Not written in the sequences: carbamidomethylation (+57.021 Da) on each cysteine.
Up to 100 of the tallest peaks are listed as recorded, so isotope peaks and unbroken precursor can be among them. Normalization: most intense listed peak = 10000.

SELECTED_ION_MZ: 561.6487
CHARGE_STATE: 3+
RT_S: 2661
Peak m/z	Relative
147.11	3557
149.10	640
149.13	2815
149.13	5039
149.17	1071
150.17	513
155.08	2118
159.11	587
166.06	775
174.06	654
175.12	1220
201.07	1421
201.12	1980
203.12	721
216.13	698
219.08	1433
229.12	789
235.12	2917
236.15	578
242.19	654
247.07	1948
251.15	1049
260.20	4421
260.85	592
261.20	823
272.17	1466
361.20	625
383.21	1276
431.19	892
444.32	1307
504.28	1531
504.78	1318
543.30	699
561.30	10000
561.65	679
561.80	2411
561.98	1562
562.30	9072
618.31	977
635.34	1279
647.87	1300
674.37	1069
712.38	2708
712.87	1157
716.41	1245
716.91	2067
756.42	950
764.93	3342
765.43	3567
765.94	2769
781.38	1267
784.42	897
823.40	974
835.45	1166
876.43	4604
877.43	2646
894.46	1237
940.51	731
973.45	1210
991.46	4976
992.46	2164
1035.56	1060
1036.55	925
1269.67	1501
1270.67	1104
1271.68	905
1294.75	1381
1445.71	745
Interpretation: GPPHLQIRPPSQDLK
Estimated confidence: confident, 99%
Mods: none; Calculated monoisotopic mass: 1681.9264 Da; Error: -1.3 ppm; Backbone bonds with an ion: 7 of 14; Species: Homo sapiens; Precursor neutral mass: 1681.924 Da
Fragment ions:
147.11 y1
260.20 y2
784.42 y7
940.51 y8
1294.75 y11
647.87 y11²⁺
716.41 y12²⁺
764.93 y13²⁺
155.08 b2
712.38 b13²⁺
242.19 y2-H2O
756.42 y13-NH3²⁺
561.65 precursor³⁺
261.20 y2 isotope
712.87 b13²⁺ isotope
716.91 y12²⁺ isotope
765.43 y13²⁺ isotope
765.94 y13²⁺ 2nd isotope

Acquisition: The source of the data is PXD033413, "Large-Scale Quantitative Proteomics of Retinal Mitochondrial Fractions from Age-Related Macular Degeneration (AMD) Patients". The biological material was derived from Homo sapiens. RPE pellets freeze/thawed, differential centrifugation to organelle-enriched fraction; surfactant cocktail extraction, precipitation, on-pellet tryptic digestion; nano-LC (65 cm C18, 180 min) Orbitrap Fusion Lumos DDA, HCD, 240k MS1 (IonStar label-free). Recorded for this sample: material: retinal pigment epithelium, organelle-enriched fraction; clinical group: no AMD (Minnesota Grading System stage 1). The proteins were cleaved with trypsin. Instrument used: Orbitrap Fusion Lumos.